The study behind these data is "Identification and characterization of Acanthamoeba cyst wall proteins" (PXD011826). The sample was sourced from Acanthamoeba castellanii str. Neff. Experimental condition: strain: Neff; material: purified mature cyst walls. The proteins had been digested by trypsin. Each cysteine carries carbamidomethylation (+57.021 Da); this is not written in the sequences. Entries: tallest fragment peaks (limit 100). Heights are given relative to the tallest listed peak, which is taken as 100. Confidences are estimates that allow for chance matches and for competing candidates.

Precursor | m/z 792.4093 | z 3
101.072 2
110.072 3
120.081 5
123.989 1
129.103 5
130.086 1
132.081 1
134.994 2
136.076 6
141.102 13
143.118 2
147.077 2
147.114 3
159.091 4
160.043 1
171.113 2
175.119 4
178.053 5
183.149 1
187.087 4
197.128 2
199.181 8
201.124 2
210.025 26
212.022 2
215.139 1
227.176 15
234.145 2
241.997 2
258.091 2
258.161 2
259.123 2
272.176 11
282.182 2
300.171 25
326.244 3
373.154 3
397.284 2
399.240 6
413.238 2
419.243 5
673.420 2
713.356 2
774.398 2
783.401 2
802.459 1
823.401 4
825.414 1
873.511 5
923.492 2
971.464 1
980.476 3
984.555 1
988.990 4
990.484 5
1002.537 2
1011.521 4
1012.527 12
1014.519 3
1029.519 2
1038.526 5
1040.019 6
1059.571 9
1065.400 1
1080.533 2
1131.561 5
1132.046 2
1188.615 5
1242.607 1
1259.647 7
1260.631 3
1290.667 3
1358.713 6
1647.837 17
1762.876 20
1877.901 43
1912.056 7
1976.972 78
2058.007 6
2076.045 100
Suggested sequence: LWVVDDSNRPIGTVSTTDLMR (firm, 99%)
Mods: none; Matched intensity: 61%; Bond coverage: 11 of 20; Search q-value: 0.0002; Protein's organism: Acanthamoeba castellanii; Order not fixed by the main ion series: S7-R9, P10-I11, G12-V14, S15-D18, L19-M20
Peak labels: 2076.045 [y19], 1976.972 [y18], 1877.901 [y17], 300.171 [b2], 1762.876 [y16], 1647.837 [y15], 272.176 [a2], 399.240 [b3], 419.243 [y3], 1038.526 [y19++], 1131.561 [y20++], 175.119 [y1], 823.401 [y7], 988.990 [y18++], 159.091 [immonium W], 1290.667 [y12], 980.476 [y18-NH3++], 1080.533 [y10], 171.113 [internal-IG], 201.124 [internal-TV], 1029.519 [y19-H2O++], 259.123 [y4-NH3++], 143.118 [internal-IG-CO]